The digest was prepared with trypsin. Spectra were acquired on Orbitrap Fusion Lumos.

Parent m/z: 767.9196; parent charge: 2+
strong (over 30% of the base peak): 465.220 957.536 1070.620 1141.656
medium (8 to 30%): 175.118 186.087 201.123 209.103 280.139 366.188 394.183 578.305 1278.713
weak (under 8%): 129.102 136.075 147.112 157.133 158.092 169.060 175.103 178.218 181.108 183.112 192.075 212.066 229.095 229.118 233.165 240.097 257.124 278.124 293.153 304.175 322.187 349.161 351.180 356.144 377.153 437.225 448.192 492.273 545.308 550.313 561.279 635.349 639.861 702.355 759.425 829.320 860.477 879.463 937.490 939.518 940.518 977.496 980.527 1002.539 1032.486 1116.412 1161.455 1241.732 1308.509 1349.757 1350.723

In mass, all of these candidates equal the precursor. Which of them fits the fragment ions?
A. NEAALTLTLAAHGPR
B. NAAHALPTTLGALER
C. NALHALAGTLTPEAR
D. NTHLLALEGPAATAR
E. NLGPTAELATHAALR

B
Series b and y, matched ions: 1 for A, 14 for B, 4 for C, 1 for D and 1 for E.

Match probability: 0.99
Fragment assignments: y9+ 957.54, y11+ 1141.66, y10+ 1070.62, b5+ 465.22, b6+ 578.31, b4+ 394.18, internal AH 209.10, y12+ 1278.71, y1+ 175.12, internal AAH 280.14, b2+ 186.09, a4+ 366.19, a5+ 437.23, b3+ 257.12, a6+ 550.31, internal HAL 322.19, y12++ 639.86, internal AH-CO 181.11, b5-NH3+ 448.19, a2+ 158.09, y9-NH3+ 940.52, y5+ 545.31, b6-NH3+ 561.28, y8+ 860.48, y13+ 1349.76, b3-NH3+ 240.10, y9-H2O+ 939.52, b4-NH3+ 377.15, internal AAHA 351.18, b2-NH3+ 169.06